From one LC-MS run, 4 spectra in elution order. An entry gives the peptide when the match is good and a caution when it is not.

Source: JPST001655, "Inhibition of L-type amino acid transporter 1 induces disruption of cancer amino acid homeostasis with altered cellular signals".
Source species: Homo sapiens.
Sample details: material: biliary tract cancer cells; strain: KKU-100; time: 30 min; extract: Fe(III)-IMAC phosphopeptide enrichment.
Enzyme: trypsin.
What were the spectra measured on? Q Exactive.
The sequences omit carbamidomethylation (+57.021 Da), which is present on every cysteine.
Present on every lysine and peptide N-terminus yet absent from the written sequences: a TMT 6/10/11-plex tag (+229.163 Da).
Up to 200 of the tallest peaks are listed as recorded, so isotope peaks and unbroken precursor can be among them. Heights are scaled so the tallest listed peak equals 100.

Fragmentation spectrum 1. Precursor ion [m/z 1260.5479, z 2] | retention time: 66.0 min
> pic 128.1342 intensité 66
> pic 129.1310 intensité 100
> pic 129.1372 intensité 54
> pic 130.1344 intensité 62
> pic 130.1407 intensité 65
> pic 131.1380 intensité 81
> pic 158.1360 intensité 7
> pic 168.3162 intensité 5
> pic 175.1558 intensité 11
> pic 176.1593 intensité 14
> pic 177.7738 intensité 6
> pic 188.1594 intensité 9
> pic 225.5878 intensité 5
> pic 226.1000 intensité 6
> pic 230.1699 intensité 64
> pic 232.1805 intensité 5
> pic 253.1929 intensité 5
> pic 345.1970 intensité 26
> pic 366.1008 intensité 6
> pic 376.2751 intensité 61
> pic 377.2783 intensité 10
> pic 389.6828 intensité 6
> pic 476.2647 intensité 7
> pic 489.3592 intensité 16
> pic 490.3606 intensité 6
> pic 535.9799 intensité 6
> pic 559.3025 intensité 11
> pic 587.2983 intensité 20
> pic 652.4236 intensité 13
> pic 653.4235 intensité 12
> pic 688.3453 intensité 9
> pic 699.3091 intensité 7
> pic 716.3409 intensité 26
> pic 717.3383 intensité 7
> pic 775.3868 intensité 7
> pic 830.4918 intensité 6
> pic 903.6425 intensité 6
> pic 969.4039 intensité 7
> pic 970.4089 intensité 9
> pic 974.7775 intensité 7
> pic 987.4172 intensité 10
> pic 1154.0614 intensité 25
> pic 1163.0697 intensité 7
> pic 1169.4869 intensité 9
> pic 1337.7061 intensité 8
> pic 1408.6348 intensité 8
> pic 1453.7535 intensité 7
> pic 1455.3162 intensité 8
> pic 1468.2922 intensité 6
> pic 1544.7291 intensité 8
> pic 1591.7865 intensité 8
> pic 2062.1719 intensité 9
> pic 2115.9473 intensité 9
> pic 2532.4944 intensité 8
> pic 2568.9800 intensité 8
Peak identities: reporter (129.1310) | reporter (131.1380) | reporter (128.1342) | reporter (130.1407) | intact tag (230.1699) | reporter (130.1344) | y1 (376.2751) | reporter (129.1372) | b1 (345.1970) | b4 (716.3409) | b3 (587.2983) | y2 (489.3592) | y3 (652.4236) | y3+i (653.4235) | a3 (559.3025) | b7-H3PO4 (987.4172) | y1+i (377.2783) | a4 (688.3453) | y10-H3PO4 (1337.7061) | b4+i (717.3383) | b4-NH3 (699.3091) | y2+i (490.3606)
Peptide call: DNQESS[+79.9663]DAELSSS[+79.9663]EYIK
Probability: 15%
Other contenders: DNQESS[+79.9663]DAELSS[+79.9663]SEYIK, 15%; DNQESS[+79.9663]DAELS[+79.9663]SSEYIK, 15%; DNQES[+79.9663]SDAELSSS[+79.9663]EYIK, 15%

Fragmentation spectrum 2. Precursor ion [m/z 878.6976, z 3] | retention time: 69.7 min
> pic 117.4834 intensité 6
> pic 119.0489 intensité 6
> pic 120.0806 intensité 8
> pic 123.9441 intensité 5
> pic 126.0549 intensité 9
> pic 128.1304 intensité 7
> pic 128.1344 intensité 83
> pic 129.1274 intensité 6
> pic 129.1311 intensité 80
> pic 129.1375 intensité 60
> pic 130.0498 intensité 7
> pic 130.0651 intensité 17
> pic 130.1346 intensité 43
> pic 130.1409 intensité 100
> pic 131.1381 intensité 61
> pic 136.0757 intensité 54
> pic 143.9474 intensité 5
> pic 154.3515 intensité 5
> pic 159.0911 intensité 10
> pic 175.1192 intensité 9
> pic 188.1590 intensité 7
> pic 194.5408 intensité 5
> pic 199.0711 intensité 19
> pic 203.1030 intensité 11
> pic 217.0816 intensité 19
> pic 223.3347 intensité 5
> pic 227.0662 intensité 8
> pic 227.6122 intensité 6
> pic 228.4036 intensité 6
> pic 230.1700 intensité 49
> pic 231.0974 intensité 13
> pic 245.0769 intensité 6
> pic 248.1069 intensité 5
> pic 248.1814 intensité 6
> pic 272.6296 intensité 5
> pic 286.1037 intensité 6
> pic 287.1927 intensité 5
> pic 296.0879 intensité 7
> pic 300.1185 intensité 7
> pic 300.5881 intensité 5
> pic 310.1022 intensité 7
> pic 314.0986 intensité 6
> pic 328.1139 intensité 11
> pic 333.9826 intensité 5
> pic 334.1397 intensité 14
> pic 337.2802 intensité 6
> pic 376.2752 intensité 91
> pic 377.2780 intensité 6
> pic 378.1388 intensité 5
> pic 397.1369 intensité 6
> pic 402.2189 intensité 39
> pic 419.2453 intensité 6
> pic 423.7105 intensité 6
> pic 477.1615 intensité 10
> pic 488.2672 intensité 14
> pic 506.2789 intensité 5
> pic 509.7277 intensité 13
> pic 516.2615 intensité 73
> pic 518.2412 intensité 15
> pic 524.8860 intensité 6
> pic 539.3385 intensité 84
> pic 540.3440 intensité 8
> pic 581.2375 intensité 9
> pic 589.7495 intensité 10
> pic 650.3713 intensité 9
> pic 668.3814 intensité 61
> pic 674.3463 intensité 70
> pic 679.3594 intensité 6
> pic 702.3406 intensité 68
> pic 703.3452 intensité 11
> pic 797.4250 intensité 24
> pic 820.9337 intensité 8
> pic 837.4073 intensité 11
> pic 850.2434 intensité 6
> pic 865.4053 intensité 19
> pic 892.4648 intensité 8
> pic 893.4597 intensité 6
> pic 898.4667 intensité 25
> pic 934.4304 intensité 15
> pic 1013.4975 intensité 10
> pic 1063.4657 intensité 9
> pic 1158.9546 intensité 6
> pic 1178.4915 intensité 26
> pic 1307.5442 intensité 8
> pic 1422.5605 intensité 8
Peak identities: reporter (130.1409) | y1 (376.2752) | y2 (539.3385) | reporter (128.1344) | reporter (129.1311) | b3 (516.2615) | a4 (674.3463) | b4 (702.3406) | reporter (131.1381) | y3 (668.3814) | reporter (129.1375) | Imm-Y (136.0757) | intact tag (230.1700) | reporter (130.1346) | b2 (402.2189) | b8-H3PO4 (1178.4915) | y5 (898.4667) | y4 (797.4250) | internal DT-H2O (199.0711) | b5 (865.4053) | internal DT (217.0816) | b6-H3PO4 (934.4304) | a3 (488.2672) | internal TE (231.0974) | b4+i (703.3452) | internal TE-CO (203.1030) | a5 (837.4073) | y6 (1013.4975) | Imm-W (159.0911) | b7-H3PO4 (1063.4657) | y3-H2O (650.3713) | internal ED-H2O (227.0662) | y2+i (540.3440) | b9-H3PO4 (1307.5442) | b10-H3PO4 (1422.5605) | reporter (128.1304) | internal ED (245.0769) | y1+i (377.2780) | reporter (129.1274) | b1 (287.1927)
Peptide call: GDNWYS[+79.9663]EDEDTDTEEYK
Probability: 99%
PTMs: phosphorylation on S6 | Monoisotopic mass: 2633.0736 Da | Share of listed intensity explained: 80% | Cleavages seen: 11 of 16 | Source protein: Chaperone Ric-8B (RIC8B, Q9NVN3)

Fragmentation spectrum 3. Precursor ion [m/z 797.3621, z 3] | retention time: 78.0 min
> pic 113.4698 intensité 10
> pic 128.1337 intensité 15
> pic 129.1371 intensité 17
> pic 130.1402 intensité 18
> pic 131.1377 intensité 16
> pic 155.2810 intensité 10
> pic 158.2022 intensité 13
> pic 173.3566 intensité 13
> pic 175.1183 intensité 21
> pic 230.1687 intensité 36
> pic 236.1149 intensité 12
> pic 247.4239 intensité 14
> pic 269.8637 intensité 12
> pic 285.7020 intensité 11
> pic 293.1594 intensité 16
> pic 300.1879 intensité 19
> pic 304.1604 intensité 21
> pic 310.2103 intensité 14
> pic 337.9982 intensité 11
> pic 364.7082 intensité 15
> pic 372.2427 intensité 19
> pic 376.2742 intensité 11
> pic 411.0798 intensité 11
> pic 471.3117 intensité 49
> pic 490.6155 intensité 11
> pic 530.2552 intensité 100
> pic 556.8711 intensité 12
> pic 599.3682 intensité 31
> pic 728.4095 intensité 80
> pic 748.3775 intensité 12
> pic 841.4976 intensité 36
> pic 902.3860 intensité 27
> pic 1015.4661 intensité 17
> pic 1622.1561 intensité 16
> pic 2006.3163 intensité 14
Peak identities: y4 (530.2552) | b5 (728.4095) | b3 (471.3117) | intact tag (230.1687) | b6 (841.4976) | b4 (599.3682) | y8 (902.3860) | y2 (304.1604) | y1 (175.1183) | b2 (372.2427) | reporter (130.1402) | reporter (129.1371) | y9 (1015.4661) | reporter (131.1377) | reporter (128.1337)
Peptide call: AAVQELSS[+79.9663]S[+79.9663]ILAGEDPEER
Probability: 55%
Other contenders: AAVQELS[+79.9663]S[+79.9663]SILAGEDPEER, 20%; AAVQELS[+79.9663]SS[+79.9663]ILAGEDPEER, 20%
Source protein: Presenilin-1 (PSEN1, P49768)

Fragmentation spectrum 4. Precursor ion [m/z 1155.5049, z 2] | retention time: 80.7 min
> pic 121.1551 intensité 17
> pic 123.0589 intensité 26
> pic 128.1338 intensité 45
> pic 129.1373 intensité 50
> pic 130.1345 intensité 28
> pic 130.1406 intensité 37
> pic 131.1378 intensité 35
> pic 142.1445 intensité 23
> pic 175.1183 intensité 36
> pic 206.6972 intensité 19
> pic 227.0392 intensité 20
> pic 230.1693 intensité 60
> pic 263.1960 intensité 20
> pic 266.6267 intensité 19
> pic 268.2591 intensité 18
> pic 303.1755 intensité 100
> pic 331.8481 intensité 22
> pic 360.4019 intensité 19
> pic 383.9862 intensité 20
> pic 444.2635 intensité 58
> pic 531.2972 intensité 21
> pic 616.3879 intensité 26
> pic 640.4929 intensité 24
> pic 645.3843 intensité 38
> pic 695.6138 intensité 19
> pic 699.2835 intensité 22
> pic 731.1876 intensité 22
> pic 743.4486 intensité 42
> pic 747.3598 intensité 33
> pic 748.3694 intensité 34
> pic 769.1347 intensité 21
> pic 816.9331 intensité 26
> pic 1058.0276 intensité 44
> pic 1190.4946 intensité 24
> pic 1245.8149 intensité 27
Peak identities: y2 (303.1755) | intact tag (230.1693) | b2 (444.2635) | reporter (129.1373) | reporter (128.1338) | b5 (743.4486) | reporter (130.1406) | y1 (175.1183) | reporter (131.1378) | y6 (747.3598) | reporter (130.1345) | b3 (531.2972)
Peptide call: VDSLVS[+79.9663]LS[+79.9663]EEDLESDQR
Probability: 75%
Other contenders: VDSLVS[+79.9663]LSEEDLES[+79.9663]DQR, 5%; VDSLVSLS[+79.9663]EEDLES[+79.9663]DQR, 5%
Source protein: A-kinase anchor protein 13 (AKAP13, Q12802)